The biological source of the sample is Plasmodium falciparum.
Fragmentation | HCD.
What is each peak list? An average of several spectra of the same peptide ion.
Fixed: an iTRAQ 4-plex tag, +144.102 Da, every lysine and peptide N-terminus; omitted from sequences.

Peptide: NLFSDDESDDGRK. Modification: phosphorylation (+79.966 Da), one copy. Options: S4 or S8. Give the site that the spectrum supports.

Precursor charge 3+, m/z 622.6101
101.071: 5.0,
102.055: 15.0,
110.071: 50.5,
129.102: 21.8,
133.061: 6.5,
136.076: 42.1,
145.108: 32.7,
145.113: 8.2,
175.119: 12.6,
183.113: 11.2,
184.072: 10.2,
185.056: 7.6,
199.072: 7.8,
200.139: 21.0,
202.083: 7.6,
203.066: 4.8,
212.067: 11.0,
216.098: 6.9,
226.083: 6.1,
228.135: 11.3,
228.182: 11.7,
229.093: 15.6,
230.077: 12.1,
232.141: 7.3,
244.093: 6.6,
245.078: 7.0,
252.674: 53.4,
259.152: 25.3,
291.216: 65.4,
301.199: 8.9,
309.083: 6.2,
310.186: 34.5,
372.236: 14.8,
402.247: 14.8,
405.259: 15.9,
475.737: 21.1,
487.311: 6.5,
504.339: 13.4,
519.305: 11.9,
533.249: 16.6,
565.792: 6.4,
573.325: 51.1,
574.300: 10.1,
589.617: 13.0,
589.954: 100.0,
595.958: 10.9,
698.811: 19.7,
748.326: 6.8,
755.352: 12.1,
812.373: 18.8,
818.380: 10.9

The assignment to S4 agrees with y7(2+) at 475.737 and y8(2+) at 533.249, while the assignment to S8 does not. The location is S4: NLFS[+79.9663]DDESDDGRK.

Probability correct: 98%
Annotation:
m/z 291.216: y1
m/z 504.339: y3
m/z 252.674: y3(2+)
m/z 310.186: y4(2+)
m/z 475.737: y7(2+)
m/z 533.249: y8(2+)
m/z 259.152: b1
m/z 372.236: b2
m/z 519.305: b3
m/z 487.311: y3-17
m/z 698.811: y11-98(2+)
m/z 755.352: y12-98(2+)
m/z 818.380: b6-98
m/z 589.954: prec-98(3+)
m/z 185.056: internal SD-18
m/z 203.066: internal SD
m/z 245.078: internal DE
m/z 102.055: immonium E
m/z 145.108: whole tag